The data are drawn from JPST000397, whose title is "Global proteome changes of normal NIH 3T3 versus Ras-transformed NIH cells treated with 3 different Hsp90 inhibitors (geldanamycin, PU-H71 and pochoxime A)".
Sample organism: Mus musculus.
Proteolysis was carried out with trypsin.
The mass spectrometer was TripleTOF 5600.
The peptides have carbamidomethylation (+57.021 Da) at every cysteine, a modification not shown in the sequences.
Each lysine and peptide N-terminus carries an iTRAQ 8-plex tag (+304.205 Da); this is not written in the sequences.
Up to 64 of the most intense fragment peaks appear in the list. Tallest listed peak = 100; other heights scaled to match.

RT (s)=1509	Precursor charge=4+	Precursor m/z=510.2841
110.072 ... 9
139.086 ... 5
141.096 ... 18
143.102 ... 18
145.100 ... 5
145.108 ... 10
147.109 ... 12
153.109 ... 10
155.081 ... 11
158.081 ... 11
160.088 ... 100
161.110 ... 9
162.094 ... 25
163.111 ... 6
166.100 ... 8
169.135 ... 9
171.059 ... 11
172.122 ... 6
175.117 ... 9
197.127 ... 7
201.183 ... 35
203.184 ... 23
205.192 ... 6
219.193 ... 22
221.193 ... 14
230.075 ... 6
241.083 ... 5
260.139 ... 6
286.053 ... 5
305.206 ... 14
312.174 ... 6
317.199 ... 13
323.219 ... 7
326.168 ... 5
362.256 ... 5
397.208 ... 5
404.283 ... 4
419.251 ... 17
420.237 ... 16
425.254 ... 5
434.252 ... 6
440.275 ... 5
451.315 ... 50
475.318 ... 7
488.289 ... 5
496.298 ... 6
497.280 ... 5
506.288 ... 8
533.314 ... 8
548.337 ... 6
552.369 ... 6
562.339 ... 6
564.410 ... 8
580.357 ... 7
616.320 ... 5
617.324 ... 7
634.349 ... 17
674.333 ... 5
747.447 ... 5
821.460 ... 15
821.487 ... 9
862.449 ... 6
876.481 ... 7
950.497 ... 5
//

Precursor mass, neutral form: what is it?
2037.107 Da, found by subtracting 1.00728 from the m/z and multiplying the difference by 4.

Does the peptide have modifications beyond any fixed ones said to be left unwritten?
No, none to report.

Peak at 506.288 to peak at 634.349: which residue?
A gap of 128.061 fits glutamine (Q), residue mass 128.059.

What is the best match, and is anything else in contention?
NSQLEQENNLLK
How sure: high

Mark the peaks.
mz,ion
419.251,b1
451.315,y1
506.288,b2
564.410,y2
617.324,b3-NH3
634.349,b3
876.481,b5

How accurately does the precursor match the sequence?
Taking 510.2902 as the calculated m/z, the error equals -11.9 ppm.

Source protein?
TSC22 domain family protein 1 (Tsc22d1, P62500), residues 1021 to 1032.